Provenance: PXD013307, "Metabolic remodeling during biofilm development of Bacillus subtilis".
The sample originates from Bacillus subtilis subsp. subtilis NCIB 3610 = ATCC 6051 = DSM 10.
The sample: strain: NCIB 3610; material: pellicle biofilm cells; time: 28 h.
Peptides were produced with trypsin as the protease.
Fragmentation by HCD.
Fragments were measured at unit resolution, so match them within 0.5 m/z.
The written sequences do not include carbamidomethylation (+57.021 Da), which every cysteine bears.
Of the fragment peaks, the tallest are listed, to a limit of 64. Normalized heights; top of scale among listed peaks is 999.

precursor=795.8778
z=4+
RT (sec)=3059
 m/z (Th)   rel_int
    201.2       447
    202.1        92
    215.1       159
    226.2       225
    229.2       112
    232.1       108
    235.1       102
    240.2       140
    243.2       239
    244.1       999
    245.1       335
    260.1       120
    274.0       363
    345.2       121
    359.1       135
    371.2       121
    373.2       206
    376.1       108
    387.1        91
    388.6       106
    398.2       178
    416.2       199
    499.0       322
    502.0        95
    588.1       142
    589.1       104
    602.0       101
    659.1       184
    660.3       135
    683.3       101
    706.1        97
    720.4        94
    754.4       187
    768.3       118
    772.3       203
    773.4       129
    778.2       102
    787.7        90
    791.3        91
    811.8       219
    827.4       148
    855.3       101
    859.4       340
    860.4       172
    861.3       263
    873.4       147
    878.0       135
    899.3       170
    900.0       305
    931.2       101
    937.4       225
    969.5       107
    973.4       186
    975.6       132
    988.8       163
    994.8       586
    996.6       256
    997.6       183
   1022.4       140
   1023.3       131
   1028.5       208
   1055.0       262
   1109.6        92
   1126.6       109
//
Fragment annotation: y2 244.1, y3 345.2, y4 416.2, y6 588.1, y8 772.3, y9 859.4, y10 996.6, y10^2+ 499.0, y11 1109.6, y19^2+ 1055.0, y24^3+ 899.3, b2 201.2, b4 373.2, y2-H2O 226.2, y4-H2O 398.2, b3-H2O 240.2, y7 or b12^2+ 659.1, y15^2+ or y22^3+ 811.8, y8 13C 773.4, y9 13C 860.4, y10 13C 997.6
Best hit: VTGDIDFSTHPM[Oxidation]LEDYSFLHSIAGDATPK
Est. probability: 99%
Formula: C141H210N34O48S
Bond coverage: 12 of 28
Taxon: Bacillus subtilis
Stretches of unproven order: V1-T2, G3-D4, D6-H10, P11-F18, I22-A23, G24-D25, P28-K29